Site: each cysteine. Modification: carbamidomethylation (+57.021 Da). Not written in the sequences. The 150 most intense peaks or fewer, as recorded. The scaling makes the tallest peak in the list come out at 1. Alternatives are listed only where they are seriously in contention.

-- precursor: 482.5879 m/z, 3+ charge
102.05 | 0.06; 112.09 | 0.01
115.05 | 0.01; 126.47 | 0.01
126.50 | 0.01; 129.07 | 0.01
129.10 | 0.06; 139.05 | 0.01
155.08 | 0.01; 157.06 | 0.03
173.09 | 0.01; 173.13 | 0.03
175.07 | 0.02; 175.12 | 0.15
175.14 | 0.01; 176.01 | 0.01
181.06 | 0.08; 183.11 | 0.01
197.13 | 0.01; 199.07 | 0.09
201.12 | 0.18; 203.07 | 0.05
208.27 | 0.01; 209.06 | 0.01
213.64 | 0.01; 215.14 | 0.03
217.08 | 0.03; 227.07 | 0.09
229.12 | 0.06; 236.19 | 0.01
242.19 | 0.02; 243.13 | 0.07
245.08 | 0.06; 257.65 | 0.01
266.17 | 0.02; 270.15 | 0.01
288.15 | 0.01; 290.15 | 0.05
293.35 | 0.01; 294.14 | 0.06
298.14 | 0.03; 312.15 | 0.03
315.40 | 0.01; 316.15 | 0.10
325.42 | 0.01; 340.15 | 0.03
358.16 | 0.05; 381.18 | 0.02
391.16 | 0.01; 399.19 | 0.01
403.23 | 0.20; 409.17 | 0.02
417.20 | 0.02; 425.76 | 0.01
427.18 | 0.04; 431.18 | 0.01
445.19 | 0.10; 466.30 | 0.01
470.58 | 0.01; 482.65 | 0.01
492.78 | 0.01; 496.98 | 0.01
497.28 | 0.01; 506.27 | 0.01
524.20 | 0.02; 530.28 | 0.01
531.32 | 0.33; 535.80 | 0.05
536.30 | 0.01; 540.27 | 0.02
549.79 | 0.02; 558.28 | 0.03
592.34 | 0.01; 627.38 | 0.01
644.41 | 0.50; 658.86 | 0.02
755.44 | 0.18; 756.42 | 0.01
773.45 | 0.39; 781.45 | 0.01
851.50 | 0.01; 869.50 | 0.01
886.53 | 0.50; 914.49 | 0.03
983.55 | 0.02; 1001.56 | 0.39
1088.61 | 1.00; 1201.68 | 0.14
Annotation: 175.12 -> y1+ +R, 290.15 -> y2+ +D, 403.23 -> y3+ +L, 531.32 -> y4+ +K, 266.17 -> y4++, 644.41 -> y5+ +I, 773.45 -> y6+ +E, 886.53 -> y7+ +L, 1001.56 -> y8+ +D, 1201.68 -> y10+ +LS, 658.86 -> y11++ +D, 245.08 -> b2+ +ED, 358.16 -> b3+ +L, 445.19 -> b4+ +S, 257.65 -> y4-NH3++, 627.38 -> y5-NH3+, 755.44 -> y6-H2O+, 756.42 -> y6-NH3+, 869.50 -> y7-NH3+, 983.55 -> y8-H2O+, 492.78 -> y8-NH3++, 535.80 -> y9-H2O++, 592.34 -> y10-H2O++, 227.07 -> b2-H2O+, 340.15 -> b3-H2O+, 427.18 -> b4-H2O+, 102.05 -> a1+, 217.08 -> a2+, 417.20 -> a4+, 173.13 -> internal LS-CO, 175.07 -> internal SD-CO, 183.11 -> internal LS-H2O, 201.12 -> internal LS, 203.07 -> internal SD, 215.14 -> internal LE-CO, 229.12 -> internal DL, 242.19 -> internal IK, 243.13 -> internal LE, 298.14 -> internal DLS-H2O, 316.15 -> internal DLS, 431.18 -> internal DLSD, 112.09 -> R-NH3 immonium, 536.30 -> y9-H2O++ isotope
What it could be:
#1 EDLSDLEIKLDR (very high)
Mods: none; Calculated monoisotopic mass: 1444.7409 Da; From protein: Dipeptidyl peptidase 3 (SMACR_04358, A0A8S9A2N1); Measured neutral mass: 1444.742 Da; Order taken from the database: none

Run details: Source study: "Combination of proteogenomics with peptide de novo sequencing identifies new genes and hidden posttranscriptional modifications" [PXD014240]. Sample origin: Sordaria macrospora. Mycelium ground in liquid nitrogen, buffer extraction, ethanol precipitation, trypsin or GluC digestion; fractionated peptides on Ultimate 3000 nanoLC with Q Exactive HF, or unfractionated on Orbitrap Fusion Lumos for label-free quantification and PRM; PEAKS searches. Protease for the digest: trypsin.